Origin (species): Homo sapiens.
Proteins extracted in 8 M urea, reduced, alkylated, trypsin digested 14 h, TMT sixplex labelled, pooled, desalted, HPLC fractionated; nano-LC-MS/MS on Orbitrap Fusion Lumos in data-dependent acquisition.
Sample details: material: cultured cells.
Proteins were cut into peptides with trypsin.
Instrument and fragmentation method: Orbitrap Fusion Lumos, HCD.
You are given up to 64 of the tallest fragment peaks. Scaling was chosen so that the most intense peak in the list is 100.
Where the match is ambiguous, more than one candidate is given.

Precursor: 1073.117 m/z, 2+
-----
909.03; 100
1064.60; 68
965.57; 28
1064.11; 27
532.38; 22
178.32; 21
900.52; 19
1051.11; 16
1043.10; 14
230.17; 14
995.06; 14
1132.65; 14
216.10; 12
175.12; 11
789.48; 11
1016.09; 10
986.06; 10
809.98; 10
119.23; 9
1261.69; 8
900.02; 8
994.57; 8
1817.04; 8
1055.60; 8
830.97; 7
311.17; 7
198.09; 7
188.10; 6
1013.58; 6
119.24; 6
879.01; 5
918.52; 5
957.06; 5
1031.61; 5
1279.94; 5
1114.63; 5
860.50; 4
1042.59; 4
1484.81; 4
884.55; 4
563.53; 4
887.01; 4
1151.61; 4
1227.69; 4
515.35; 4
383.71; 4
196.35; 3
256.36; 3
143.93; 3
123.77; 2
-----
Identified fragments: y1 +R at 175.12 | y2 +K[+229.1629] at 532.38 | y4 +QE at 789.48 | y5 +E at 918.52 | y6 +I at 1031.61 | y7 +T at 1132.65 | y8 +E at 1261.69 | y9++ +K[+229.1629] at 809.98 | y10++ +T at 860.50 | y11 +P at 1817.04 | y11++ at 909.03 | y12++ +L at 965.57 | y13++ +T at 1016.09 | b2 +NT at 216.10 | b6 at 884.55 | b7 +E at 1013.58 | b8 +T at 1114.63 | b11 +IEQ at 1484.81 | b13++ +EK[+229.1629] at 986.06 | y2-NH3 at 515.35 | y5-H2O at 900.52 | y11-H2O++ at 900.02 | y12-NH3++ at 957.06 | b2-H2O at 198.09 | b3-H2O at 311.17 | a2 at 188.10 | p-H2O++ at 1064.11 | p-NH3++ at 1064.60 | cleaved tag at 230.17
Peptide candidates:
1) NTLPTK[+229.1629]ETIEQEK[+229.1629]R (very high, 99%)
PTMs: a TMT 6/10/11-plex tag on K6 and a TMT 6/10/11-plex tag on K13
Elemental formula: C87[13C]8H163N23[15N]2O30
Explained intensity: 75%
Cleavages seen: 13 of 13
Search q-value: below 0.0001
Source protein: Thymosin beta-10 (TMSB10, P63313)
Residues: 27-40
Measured neutral mass: 2144.219 Da